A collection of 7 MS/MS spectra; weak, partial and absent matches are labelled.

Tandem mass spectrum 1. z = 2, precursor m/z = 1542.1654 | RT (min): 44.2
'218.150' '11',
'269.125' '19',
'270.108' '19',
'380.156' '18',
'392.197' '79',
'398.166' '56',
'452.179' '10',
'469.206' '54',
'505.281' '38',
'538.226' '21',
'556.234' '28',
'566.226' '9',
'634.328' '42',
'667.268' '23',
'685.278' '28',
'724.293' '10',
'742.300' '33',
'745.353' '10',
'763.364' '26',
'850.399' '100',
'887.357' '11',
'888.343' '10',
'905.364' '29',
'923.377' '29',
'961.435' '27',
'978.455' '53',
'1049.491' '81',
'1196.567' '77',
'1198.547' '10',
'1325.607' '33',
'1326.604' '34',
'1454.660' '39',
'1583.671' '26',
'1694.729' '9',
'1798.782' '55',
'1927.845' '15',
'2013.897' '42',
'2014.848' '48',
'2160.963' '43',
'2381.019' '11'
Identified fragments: [(218.150, "y2"), (270.108, "b3-H2O"), (392.197, "y3"), (398.166, "b4-H2O"), (469.206, "b5-H2O"), (505.281, "y4"), (556.234, "b6-H2O"), (634.328, "y5"), (685.278, "b7-H2O"), (742.300, "b8-H2O"), (745.353, "y6-H2O"), (763.364, "y6"), (850.399, "y7"), (905.364, "b9-H2O"), (923.377, "b9"), (961.435, "y8-NH3"), (978.455, "y8"), (1049.491, "y9"), (1196.567, "y10"), (1325.607, "y11"), (1326.604, "y11 isotope"), (1454.660, "y12"), (1583.671, "y13"), (1694.729, "y14-NH3"), (1798.782, "y15"), (2013.897, "y17"), (2160.963, "y18"), (2381.019, "y20")]
Proposed sequence: EGTQASEGYFSQSQEEEFAQSEELC(pam)AK (75%)

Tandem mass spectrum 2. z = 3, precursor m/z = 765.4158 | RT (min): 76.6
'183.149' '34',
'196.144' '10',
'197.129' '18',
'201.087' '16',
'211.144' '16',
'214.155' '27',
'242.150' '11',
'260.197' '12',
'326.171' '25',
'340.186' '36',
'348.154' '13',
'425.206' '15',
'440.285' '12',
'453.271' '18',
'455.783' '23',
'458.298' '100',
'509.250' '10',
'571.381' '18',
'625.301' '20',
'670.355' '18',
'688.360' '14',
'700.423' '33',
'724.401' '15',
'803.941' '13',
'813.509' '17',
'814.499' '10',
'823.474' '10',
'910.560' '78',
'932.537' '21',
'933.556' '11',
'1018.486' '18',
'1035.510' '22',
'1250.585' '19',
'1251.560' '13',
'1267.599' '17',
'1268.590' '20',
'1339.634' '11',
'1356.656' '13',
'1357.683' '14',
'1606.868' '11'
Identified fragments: [(183.149, "int. PL-CO"), (197.129, "int. VP"), (201.087, "int. AE"), (211.144, "int. PL"), (214.155, "a2"), (242.150, "b2"), (260.197, "y2"), (340.186, "int. PIE"), (348.154, "int. AEF"), (425.206, "b4-NH3"), (440.285, "y4-H2O"), (453.271, "int. PIEI"), (455.783, "y8++"), (458.298, "y4"), (571.381, "y5"), (670.355, "b6-H2O"), (688.360, "b6"), (700.423, "y6"), (803.941, "y14++"), (813.509, "y7"), (910.560, "y8"), (1018.486, "b9-NH3"), (1035.510, "b9"), (1267.599, "b11-H2O"), (1268.590, "b11-NH3"), (1606.868, "y14")]
Proposed sequence: QLAEFVPLDYSVPIEIPTIK, carrying a sodium ion in place of a proton (+21.982 Da) at an undetermined site (40%)

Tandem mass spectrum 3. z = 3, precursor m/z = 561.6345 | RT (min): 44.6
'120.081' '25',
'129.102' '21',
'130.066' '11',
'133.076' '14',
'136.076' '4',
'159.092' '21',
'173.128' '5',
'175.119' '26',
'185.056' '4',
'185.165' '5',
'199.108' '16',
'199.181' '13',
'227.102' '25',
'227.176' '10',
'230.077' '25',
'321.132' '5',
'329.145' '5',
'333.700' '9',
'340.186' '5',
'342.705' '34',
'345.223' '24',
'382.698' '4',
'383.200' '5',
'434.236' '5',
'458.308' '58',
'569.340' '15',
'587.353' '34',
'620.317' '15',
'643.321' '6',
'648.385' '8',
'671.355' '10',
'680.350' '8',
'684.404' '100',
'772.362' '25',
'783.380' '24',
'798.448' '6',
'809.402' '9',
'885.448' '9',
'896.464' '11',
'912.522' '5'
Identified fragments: [(159.092, "imm W"), (175.119, "y1"), (199.108, "int. PE-CO"), (227.102, "int. PE"), (230.077, "b2"), (329.145, "b3"), (333.700, "y6-H2O++"), (340.186, "int. PEI"), (342.705, "y6++"), (345.223, "y3"), (458.308, "y4"), (569.340, "y5-H2O"), (587.353, "y5"), (643.321, "b5"), (684.404, "y6"), (772.362, "b6"), (798.448, "y7"), (885.448, "b7")]
Proposed sequence: N(deam)NVKWELNPEIVAR (70%) or NN(deam)VKWELNPEIVAR (30%)
These differ only in where the modification sits.

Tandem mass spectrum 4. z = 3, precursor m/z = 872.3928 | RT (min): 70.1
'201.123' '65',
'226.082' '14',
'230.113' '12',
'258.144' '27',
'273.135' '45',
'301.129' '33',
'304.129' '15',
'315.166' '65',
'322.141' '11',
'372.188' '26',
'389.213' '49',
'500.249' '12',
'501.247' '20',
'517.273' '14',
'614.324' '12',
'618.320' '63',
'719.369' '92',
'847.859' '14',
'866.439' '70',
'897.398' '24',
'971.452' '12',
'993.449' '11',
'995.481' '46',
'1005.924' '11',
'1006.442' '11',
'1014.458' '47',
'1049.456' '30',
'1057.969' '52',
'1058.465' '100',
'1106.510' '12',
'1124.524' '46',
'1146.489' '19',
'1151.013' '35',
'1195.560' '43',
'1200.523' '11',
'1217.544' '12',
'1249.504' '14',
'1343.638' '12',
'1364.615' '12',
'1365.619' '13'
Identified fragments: [(201.123, "b2"), (230.113, "int. TQ"), (258.144, "y2-NH3"), (273.135, "int. NW-CO"), (301.129, "int. NW"), (304.129, "int. SSF-H2O"), (315.166, "b3"), (322.141, "int. SSF"), (372.188, "y3-NH3"), (389.213, "y3"), (500.249, "y4-NH3"), (501.247, "b4"), (517.273, "y4"), (618.320, "y5"), (719.369, "y6"), (847.859, "y14++"), (866.439, "y7"), (897.398, "y15++"), (995.481, "y8"), (1014.458, "y17++"), (1049.456, "y18-NH3++"), (1057.969, "y18++"), (1058.465, "y18++ isotope"), (1146.489, "y9"), (1151.013, "y19++"), (1200.523, "y10-NH3"), (1217.544, "y10"), (1364.615, "y11"), (1365.619, "y11 isotope")]
Proposed sequence: SLNWSSFVDNTFAEEFTTQNQK and a sodium ion in place of a proton (+21.982 Da), position not fixed by the fragments (90%)

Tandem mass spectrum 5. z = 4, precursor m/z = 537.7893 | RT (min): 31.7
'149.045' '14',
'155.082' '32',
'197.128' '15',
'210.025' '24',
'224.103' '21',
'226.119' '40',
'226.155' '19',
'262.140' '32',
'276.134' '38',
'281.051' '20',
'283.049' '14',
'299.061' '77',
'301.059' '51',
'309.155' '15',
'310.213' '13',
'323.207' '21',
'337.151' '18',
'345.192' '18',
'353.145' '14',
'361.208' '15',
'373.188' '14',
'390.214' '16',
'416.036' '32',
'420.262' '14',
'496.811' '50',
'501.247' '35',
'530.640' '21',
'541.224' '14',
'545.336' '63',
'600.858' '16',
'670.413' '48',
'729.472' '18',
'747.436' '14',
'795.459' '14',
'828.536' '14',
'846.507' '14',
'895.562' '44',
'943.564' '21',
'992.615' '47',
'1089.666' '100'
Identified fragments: [(155.082, "int. GP"), (197.128, "int. PV"), (226.119, "int. QP"), (226.155, "int. PK"), (262.140, "y2"), (276.134, "int. FQ"), (310.213, "int. PVI"), (323.207, "int. PPK"), (361.208, "y3"), (373.188, "int. FQP"), (420.262, "int. PPPK"), (496.811, "y9++"), (501.247, "int. PGAFQ"), (530.640, "y15+++"), (541.224, "b6-H2O"), (545.336, "y10++"), (600.858, "y11-NH3++"), (670.413, "y6"), (795.459, "y15++"), (895.562, "y8"), (992.615, "y9"), (1089.666, "y10")]
Proposed sequence: STGPSEPGAFQPPPKPVIVDK (90%)
Elemental formula: C98H154N24O30

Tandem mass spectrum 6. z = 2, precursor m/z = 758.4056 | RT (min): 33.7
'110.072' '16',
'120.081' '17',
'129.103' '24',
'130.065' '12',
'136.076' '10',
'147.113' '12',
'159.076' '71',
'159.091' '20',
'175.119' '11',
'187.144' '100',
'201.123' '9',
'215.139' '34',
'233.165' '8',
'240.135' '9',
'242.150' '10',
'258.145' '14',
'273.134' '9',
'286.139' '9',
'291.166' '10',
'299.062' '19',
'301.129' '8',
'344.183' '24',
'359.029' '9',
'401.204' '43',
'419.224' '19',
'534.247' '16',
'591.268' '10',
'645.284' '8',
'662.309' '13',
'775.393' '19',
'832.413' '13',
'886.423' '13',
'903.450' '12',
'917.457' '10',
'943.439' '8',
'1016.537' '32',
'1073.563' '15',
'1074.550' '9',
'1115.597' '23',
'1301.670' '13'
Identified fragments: [(129.103, "y1-H2O"), (147.113, "y1"), (187.144, "a2"), (215.139, "b2"), (242.150, "int. LQ"), (258.145, "int. E(cam)V-CO"), (286.139, "int. E(cam)V"), (291.166, "y3"), (401.204, "b3"), (419.224, "y4"), (534.247, "y5"), (645.284, "y6-NH3"), (662.309, "y6"), (775.393, "y7"), (886.423, "y8-NH3"), (903.450, "y8"), (1016.537, "y9"), (1115.597, "y10"), (1301.670, "y11")]
Proposed sequence: TIE(cam)VLQLQDQGSK (70%) or (cam)-TIEVLQLQDQGSK (5%)
These differ only in where the modification sits.

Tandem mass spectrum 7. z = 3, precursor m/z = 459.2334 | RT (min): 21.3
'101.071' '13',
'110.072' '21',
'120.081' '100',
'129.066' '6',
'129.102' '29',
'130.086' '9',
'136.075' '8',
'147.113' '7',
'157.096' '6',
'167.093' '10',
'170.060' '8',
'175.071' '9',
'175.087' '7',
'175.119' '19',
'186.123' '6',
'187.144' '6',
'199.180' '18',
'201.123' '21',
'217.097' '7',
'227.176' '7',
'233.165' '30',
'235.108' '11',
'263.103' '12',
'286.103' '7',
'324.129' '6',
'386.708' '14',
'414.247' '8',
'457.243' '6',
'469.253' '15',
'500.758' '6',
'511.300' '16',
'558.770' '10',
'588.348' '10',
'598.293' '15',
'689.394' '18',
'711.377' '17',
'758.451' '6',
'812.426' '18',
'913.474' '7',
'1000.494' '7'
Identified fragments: [(101.071, "imm Q"), (110.072, "imm H"), (120.081, "imm F"), (129.102, "y1-H2O"), (130.086, "y1-NH3"), (147.113, "y1"), (233.165, "a2"), (235.108, "int. FD-CO"), (263.103, "int. FD"), (324.129, "int. EH(cam)"), (457.243, "y7++"), (469.253, "y3"), (500.758, "y8++"), (598.293, "y4"), (711.377, "y5"), (812.426, "y6"), (913.474, "y7"), (1000.494, "y8")]
Proposed sequence: LFDSTTLEH(cam)QK (75%)

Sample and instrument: The sample comes from Homo sapiens. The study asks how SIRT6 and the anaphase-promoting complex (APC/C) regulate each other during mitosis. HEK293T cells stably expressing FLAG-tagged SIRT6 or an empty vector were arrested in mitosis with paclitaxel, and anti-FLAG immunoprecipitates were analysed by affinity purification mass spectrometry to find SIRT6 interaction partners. Proteins were cut into peptides with trypsin. The spectra come from Q Exactive HF, and fragmentation was by HCD.